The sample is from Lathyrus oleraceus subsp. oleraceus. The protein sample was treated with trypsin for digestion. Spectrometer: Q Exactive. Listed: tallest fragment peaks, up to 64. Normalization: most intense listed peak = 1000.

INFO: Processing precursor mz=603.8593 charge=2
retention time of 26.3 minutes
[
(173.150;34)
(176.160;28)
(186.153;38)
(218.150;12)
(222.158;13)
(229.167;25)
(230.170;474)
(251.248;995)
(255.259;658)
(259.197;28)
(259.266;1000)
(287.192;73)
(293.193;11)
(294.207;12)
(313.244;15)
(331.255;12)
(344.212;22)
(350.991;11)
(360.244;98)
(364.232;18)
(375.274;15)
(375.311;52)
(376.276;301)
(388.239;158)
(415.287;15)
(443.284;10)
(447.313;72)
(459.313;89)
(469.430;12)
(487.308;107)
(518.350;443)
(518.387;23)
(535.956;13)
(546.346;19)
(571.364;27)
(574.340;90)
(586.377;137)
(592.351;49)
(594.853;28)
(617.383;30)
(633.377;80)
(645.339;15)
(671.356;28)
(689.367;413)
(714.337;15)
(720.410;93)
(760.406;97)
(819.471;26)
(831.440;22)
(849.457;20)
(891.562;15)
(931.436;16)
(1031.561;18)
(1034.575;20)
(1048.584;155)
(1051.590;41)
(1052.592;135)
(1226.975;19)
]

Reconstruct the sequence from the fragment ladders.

Since the precursor at m/z 603.8593 has charge 2+, its neutral mass is 1205.704 Da.

Here is the y series, read from the C-terminus and starting from water plus a proton (19.018):
y1 376.276: +357.258 = K(+229.16)
y2 447.313: +71.037 = A
y3 518.350: +71.037 = A
y4 633.377: +115.027 = tentatively D
y5 720.410: +87.033 = S
y6 819.471: +99.061 = V
From the last y ion to the whole peptide (MH+): 387.24 = possibly A + S, or G + T, after taking off the terminal +229.16

b ladder from the N-terminus, baseline proton = 1.007:
b1 287.192: +286.185 = G with the terminal +229.16
b2 388.239: +101.047 = T
b3 487.308: +99.069 = V
b4 574.340: +87.032 = S
b5 689.367: +115.027 = tentatively D
b6 760.406: +71.039 = A
b7 831.440: +71.034 = A
Final b -> MH+ less water: 357.26 = K(+229.16)

Partial sequence: (tmt)-GTVS[115.027 Da]AAK(tmt).

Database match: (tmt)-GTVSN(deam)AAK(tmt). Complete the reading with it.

The gap of 115.027 is N(deam), calculated 115.027.
Its calculated mass is 1205.702 Da, and the precursor gives 1205.704.

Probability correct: 0.99
Identified fragments: whole tag = 230.170; a1 = 259.197; b1 = 287.192; a2 = 360.244; y1 = 376.276; b2 = 388.239; y2 = 447.313; a3 = 459.313; b3 = 487.308; y3 = 518.350; a4 = 546.346; b4 = 574.340; parent-18(2+) = 594.853; y4 = 633.377; b5-18 = 671.356; b5 = 689.367; y5 = 720.410; b6 = 760.406; y6 = 819.471; b7 = 831.440